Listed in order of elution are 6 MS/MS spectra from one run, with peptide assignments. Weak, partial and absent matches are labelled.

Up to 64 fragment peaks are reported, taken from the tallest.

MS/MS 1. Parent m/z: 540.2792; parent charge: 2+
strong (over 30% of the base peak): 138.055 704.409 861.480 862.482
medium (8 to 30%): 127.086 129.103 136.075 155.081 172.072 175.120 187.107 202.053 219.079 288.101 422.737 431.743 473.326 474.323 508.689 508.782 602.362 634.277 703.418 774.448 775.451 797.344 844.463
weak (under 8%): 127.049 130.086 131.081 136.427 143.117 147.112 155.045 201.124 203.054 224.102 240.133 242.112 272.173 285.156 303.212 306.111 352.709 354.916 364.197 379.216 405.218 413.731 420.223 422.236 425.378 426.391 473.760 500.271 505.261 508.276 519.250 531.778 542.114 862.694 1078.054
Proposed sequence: none found

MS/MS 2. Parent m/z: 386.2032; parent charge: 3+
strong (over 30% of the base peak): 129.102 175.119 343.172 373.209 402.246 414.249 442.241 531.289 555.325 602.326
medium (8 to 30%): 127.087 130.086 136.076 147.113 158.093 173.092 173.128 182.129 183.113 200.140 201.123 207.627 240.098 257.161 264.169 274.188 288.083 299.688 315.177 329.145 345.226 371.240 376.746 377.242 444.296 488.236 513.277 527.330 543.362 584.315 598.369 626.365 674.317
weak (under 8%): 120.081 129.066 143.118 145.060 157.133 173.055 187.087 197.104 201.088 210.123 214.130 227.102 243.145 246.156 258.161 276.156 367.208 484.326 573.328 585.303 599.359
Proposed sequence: not identified

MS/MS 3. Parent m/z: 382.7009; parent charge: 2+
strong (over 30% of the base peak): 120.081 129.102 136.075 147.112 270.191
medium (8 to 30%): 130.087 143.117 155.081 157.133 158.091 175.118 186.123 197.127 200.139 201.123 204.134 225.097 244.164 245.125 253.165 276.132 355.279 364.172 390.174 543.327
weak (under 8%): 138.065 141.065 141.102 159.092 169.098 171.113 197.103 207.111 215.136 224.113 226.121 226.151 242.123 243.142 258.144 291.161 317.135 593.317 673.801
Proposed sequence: unassigned

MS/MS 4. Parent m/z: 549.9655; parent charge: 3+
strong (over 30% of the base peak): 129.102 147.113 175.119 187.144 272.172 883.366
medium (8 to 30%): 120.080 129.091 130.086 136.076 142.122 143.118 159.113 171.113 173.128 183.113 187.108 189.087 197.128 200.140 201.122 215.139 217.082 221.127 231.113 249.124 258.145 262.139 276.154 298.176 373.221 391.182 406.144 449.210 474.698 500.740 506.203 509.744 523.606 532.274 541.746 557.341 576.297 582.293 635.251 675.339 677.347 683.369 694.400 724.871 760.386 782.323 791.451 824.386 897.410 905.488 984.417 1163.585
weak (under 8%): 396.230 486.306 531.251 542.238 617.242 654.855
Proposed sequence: KAVSIQGHETEVPPR
Assignment confidence: 70%
Marked peaks:
  175.119 y1
  183.113 b2-NH3
  200.140 b2
  272.172 y2
  582.293 b11-NH3^2
  675.339 y12^2
  724.871 y13^2
  760.386 y14^2
  1163.585 b11-NH3
Likely interfering peptide: LTTFEDDEK, 2+, precursor 549.25. Ions: y1 147.113, b2 215.139, y2 276.154, y3 391.182, y4 506.203, y5 635.251, y7 883.366, y8 984.417

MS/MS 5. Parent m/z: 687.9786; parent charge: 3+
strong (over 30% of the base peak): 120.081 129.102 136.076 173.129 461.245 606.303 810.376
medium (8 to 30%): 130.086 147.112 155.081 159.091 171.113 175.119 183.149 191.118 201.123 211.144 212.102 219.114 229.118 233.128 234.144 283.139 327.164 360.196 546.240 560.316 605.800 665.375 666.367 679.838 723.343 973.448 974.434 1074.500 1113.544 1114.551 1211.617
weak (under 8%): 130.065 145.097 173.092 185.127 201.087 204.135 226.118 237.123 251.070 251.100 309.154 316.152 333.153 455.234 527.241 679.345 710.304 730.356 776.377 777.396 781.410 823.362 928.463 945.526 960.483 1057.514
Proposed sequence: unassigned

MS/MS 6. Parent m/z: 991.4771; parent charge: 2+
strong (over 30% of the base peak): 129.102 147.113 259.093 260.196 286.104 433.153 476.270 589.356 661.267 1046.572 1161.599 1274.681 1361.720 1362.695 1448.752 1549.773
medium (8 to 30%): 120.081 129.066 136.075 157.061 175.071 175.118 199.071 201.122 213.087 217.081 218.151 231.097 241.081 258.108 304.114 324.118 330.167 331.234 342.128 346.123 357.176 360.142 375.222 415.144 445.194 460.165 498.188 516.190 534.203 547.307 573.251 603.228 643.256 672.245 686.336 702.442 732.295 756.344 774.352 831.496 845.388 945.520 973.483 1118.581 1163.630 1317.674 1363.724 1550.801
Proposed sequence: unassigned

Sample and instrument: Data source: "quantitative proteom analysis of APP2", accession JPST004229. Origin (species): Arabidopsis thaliana. The digestion used trypsin. The measurements used Orbitrap Exploris 480 as the mass spectrometer and HCD for fragmentation.